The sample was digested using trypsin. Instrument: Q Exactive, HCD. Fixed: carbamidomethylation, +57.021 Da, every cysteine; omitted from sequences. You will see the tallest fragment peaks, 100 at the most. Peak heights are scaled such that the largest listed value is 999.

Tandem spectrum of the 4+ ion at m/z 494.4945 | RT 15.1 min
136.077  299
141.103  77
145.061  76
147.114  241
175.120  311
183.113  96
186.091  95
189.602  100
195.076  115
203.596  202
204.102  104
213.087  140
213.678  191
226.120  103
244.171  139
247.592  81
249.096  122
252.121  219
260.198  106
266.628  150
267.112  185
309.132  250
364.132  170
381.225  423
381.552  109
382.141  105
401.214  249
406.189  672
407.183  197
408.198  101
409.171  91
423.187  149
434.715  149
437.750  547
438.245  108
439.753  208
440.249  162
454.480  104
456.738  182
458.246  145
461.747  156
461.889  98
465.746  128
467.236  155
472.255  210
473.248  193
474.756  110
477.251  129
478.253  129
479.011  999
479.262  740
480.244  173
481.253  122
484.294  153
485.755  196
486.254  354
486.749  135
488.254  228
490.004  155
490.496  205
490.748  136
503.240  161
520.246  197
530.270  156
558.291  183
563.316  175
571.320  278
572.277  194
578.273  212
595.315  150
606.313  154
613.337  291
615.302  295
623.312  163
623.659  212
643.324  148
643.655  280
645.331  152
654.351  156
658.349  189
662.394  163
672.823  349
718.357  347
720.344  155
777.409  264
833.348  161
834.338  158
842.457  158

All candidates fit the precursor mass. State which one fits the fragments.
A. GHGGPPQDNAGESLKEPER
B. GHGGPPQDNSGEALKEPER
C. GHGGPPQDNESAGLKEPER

(B)
Matched b and y ions per candidate: 11 for A, 13 for B and 11 for C.

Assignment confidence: very high, 99%
Fragment annotation: y1 = 175.120, b5 2+ = 203.596, b6 2+ = 252.121, b4 = 309.132, y3 = 401.214, b5 = 406.189, y8-H2O 2+ = 477.251, y8 2+ = 486.254, b6 = 503.240, y10 2+ = 558.291, y11-H2O 2+ = 606.313, y11 2+ = 615.302, y5 = 658.349, y12 2+ = 672.823, y7 = 842.457